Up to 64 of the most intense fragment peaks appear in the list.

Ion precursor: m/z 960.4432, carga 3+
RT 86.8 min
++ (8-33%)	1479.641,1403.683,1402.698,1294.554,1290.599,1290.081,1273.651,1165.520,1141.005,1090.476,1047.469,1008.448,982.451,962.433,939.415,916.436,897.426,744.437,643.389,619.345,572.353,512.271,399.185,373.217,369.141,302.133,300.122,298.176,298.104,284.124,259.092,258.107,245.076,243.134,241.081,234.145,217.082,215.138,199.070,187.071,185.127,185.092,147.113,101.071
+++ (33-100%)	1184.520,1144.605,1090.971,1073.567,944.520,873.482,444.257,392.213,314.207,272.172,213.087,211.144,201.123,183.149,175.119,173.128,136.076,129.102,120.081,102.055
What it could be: {"VSDPISTSESSEEEEEAEAETAKATPR": 0.99}
PTMs: none
Molecular formula: C116H187N31O54
Calculated mass: 2878.2840 Da
Backbone bonds with an ion: 19 of 26
Protein match: Treacle protein (TCOF1, Q13428)
Residues: 78-104
Protein's organism: Homo sapiens
Order taken from the database: V1-D3, T7-E9
Interpreted peaks: 1184.520 [y22++], 944.520 [y9+], 1144.605 [y11+], 175.119 [y1+], 102.055 [E immonium], 272.172 [y2+], 1073.567 [y10+], 873.482 [y8+], 444.257 [y4+], 1141.005 [y21++], 744.437 [y7+], 916.436 [b9+], 298.176 [int PIS], 1273.651 [y12+], 1402.698 [y13+], 1090.476 [b11+], 373.217 [y3+], 572.353 [y5+], 982.451 [y18++], 302.133 [b3+], 643.389 [y6+], 284.124 [b3-H2O+], 399.185 [b4+], 512.271 [b5+]

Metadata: Taxonomy: Homo sapiens. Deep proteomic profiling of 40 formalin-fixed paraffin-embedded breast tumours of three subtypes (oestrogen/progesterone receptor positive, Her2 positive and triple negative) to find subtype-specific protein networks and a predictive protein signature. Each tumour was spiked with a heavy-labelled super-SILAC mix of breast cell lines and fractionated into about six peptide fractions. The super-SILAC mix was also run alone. Conditions of this sample: material: breast tumour tissue (FFPE) spiked with super-SILAC mix. The digesting enzyme was trypsin. Fragmentation was carried out by HCD.